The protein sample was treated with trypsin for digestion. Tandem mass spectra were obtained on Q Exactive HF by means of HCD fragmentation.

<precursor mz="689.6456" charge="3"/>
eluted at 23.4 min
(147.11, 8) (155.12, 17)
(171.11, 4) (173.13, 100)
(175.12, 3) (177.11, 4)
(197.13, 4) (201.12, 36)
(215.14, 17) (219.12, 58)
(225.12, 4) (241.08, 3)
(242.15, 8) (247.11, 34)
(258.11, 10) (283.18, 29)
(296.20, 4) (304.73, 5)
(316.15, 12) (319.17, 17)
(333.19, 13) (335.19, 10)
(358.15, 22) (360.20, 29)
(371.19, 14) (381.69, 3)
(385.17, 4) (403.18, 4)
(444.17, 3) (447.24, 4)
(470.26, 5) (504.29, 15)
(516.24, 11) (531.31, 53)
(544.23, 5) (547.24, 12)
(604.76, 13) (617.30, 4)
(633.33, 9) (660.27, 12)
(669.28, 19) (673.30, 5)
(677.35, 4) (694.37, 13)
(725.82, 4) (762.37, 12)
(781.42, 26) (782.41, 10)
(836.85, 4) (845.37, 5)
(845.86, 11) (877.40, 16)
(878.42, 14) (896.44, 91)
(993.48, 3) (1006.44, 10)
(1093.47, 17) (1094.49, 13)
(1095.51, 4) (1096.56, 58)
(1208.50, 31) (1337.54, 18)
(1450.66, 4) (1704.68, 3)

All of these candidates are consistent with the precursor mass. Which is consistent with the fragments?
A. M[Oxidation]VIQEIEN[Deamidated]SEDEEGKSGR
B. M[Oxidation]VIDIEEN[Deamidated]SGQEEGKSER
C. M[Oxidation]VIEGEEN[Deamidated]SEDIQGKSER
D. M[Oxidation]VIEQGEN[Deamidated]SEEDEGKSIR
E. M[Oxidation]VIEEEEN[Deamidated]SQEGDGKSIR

Option A: M[Oxidation]VIQEIEN[Deamidated]SEDEEGKSGR. The b and y ions that match come to 19 for A, 3 for B, 3 for C, 6 for D and 3 for E.

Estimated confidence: 0.99
Annotation:
175.12 y1
319.17 y3
504.29 y5
633.33 y6
762.37 y7
381.69 y7^2+
877.40 y8
1006.44 y9
1093.47 y10
547.24 y10^2+
1208.50 y11
604.76 y11^2+
1337.54 y12
669.28 y12^2+
1450.66 y13
725.82 y13^2+
247.11 b2
360.20 b3
617.30 b5
660.27 y12-18^2+
845.37 y15-18^2+
845.86 y15-17^2+
296.20 b3-64
219.12 a2
371.19 IQE internal
470.26 VIQE internal